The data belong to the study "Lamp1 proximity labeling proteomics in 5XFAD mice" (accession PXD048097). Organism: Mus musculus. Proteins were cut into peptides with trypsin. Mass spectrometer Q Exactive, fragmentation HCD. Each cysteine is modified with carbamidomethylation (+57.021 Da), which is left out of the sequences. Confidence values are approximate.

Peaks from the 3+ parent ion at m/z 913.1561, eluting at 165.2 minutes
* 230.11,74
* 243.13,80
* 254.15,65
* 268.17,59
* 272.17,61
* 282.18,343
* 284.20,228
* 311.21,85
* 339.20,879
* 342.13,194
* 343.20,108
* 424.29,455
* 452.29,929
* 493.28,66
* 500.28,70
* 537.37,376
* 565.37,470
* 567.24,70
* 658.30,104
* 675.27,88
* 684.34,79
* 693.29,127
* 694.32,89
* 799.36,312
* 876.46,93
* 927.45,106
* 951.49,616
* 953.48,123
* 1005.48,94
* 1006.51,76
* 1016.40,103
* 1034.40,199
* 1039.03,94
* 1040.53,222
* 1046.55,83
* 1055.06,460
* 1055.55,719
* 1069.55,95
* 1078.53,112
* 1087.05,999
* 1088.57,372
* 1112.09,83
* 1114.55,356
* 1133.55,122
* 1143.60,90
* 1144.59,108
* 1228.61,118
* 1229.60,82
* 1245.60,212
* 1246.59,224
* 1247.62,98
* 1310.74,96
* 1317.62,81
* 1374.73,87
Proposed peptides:
* PALGILPPENFVDKLQESLM(+15.99)SVAPR: 90%
Modifications: oxidation on M20; Chemical formula: C123H201N31O37S; Error: -2.0 ppm; Cleavages seen: 10 of 24; Protein: 4-aminobutyrate aminotransferase, mitochondrial (Abat, P61922); Protein positions: 129-153
Peaks accounted for: 268.17 = internal VAP | 272.17 = y2 | 282.18 = b3 | 284.20 = internal LGI | 311.21 = a4 | 339.20 = b4 | 343.20 = y3 | 424.29 = a5 | 452.29 = b5 | 537.37 = a6 | 565.37 = b6 | 684.34 = internal PPENFV | 876.46 = y8 | 1005.48 = y9 | 1078.53 = y19-NH3++ | 1087.05 = y19++ | 1133.55 = y10 | 1143.60 = y20++ | 1228.61 = y11-H2O | 1229.60 = y11-NH3 | 1310.74 = y12-CH4SO | 1374.73 = y12